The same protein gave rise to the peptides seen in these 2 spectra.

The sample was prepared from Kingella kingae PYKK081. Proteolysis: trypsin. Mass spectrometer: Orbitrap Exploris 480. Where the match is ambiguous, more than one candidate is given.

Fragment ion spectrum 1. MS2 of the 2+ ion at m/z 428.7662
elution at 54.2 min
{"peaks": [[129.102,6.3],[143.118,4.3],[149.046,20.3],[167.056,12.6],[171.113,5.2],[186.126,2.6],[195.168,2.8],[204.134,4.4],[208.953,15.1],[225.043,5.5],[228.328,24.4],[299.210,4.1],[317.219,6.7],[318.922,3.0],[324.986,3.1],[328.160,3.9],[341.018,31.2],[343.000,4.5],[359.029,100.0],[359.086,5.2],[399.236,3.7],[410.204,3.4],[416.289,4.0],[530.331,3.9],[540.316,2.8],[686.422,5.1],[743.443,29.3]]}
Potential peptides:
1. LGGVNVLGK (0.99)
Identified fragments:
mz,ion
129.102,y1-H2O
143.118,a2
171.113,b2
186.126,y2-H2O
204.134,y2
299.210,y3-H2O
317.219,y3
328.160,internal GGVN
416.289,y4
530.331,y5
540.316,b6
686.422,y7
743.443,y8

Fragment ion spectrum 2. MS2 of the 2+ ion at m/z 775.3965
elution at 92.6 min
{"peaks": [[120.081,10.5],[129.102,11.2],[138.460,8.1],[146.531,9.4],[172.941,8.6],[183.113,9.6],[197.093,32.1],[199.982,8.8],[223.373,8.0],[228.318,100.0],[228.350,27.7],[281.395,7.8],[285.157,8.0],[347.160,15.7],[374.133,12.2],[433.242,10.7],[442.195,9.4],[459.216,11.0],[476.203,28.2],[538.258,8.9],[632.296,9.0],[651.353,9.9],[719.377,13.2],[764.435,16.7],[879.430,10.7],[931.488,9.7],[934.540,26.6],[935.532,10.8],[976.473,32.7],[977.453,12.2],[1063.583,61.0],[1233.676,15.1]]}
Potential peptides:
1. SDNGLEGLLIFTDR (0.99)
Identified fragments:
mz,ion
120.081,immonium F
285.157,internal NGL
374.133,b4
538.258,y4
651.353,y5
764.435,y6
934.540,y8
1063.583,y9
1233.676,y11

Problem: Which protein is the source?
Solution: Transferrin-binding protein 1 (tbp1, A0AAX2J1Y2).

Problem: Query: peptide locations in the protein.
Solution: SDNGLEGLLIFTDR (212-225), LGGVNVLGK (734-742).

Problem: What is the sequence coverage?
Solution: 3% coverage, from 23 of 915 residues.